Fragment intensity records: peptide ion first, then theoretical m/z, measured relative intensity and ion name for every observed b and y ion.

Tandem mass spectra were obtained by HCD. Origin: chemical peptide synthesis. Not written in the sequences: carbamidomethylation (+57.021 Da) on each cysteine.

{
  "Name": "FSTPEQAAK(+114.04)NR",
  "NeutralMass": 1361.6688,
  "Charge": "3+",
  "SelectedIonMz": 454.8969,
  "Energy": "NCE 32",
  "peaks": {"175.119": [140, "y1"], "235.108": [150, "b2"], "266.154": [20, "y3++"], "289.162": [300, "y2"], "301.672": [90, "y4++"], "337.191": [40, "y5++"], "401.220": [40, "y6++"], "465.741": [20, "y7++"], "514.268": [820, "y8++"], "531.300": [580, "y3"], "562.251": [80, "b5"], "564.791": [110, "y9++"], "602.337": [880, "y4"], "673.374": [1000, "y5"], "690.309": [50, "b6"], "801.433": [620, "y6"], "930.475": [380, "y7"], "1027.528": [190, "y8"]}
}

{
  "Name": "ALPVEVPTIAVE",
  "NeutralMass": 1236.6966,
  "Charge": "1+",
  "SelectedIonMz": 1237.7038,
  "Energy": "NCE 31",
  "peaks": {"185.128": [50, "b2"], "247.129": [90, "y2"], "282.181": [130, "b3"], "381.250": [140, "b4"], "431.250": [50, "y4"], "510.292": [590, "b5"], "609.361": [750, "b6"], "629.350": [1000, "y6"], "706.413": [50, "b7"], "728.419": [60, "y7"], "807.461": [190, "b8"], "920.545": [90, "b9"], "991.582": [60, "b10"], "1053.583": [70, "y10"]}
}

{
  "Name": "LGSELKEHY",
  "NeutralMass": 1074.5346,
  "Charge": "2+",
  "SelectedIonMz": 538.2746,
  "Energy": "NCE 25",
  "peaks": {"171.113": [220, "b2"], "182.081": [320, "y1"], "258.145": [100, "b3"], "319.140": [170, "y2"], "345.184": [10, "y5++"], "387.187": [120, "b4"], "409.706": [30, "y6++"], "447.738": [670, "b8++"], "448.183": [80, "y3"], "453.222": [660, "y7++"], "481.733": [1000, "y8++"], "500.271": [60, "b5"], "576.278": [250, "y4"], "628.366": [30, "b6"], "689.362": [280, "y5"], "757.409": [70, "b7"], "818.404": [120, "y6"], "894.468": [150, "b8"], "905.436": [230, "y7"], "962.458": [340, "y8"]}
}

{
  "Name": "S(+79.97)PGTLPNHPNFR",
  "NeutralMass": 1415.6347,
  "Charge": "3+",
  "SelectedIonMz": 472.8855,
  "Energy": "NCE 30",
  "peaks": {"175.119": [40, "y1"], "265.058": [30, "b2"], "267.145": [160, "y4++"], "322.187": [20, "y2"], "335.675": [120, "y5++"], "392.696": [40, "y6++"], "436.230": [60, "y3"], "441.222": [1000, "y7++"], "497.764": [170, "y8++"], "533.283": [890, "y4"], "548.288": [200, "y9++"], "576.799": [230, "y10++"], "625.325": [70, "y11++"], "670.342": [150, "y5"], "784.385": [60, "y6"], "881.438": [420, "y7"]}
}